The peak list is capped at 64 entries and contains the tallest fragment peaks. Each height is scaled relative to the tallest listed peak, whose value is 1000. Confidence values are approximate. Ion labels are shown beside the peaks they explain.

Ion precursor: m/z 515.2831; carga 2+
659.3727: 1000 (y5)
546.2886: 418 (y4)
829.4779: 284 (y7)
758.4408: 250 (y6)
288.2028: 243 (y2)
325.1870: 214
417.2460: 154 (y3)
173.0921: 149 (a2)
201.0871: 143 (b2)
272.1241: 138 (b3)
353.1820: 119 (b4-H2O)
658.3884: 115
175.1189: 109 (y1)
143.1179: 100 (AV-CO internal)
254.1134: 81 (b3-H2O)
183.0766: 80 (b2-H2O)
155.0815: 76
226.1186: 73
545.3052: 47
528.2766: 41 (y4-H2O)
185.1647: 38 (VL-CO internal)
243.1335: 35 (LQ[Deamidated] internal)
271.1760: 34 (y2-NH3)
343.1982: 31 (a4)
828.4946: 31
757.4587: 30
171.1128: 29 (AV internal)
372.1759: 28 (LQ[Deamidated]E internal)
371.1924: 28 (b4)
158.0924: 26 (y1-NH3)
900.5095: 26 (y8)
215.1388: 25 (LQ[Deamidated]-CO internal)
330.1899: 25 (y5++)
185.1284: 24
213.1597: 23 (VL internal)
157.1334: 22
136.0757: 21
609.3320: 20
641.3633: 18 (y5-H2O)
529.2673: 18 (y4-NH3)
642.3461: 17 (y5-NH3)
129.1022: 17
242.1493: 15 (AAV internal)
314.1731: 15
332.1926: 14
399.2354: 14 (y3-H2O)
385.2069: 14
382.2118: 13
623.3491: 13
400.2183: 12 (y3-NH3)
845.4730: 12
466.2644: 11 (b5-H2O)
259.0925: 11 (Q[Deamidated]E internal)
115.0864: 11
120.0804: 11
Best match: EAAVLQ[Deamidated]EIR
Assignment confidence: 99%
Alternatives: none close
Elemental formula: C44H76N12O16 | Precursor error: +1.4 ppm | Intensity explained: 83% | Species: Homo sapiens | Precursor neutral mass: 1028.552 Da | Order not fixed by the main ion series: none

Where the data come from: organism=Homo sapiens. Proteins were cut into peptides with trypsin. The fragments were produced by HCD.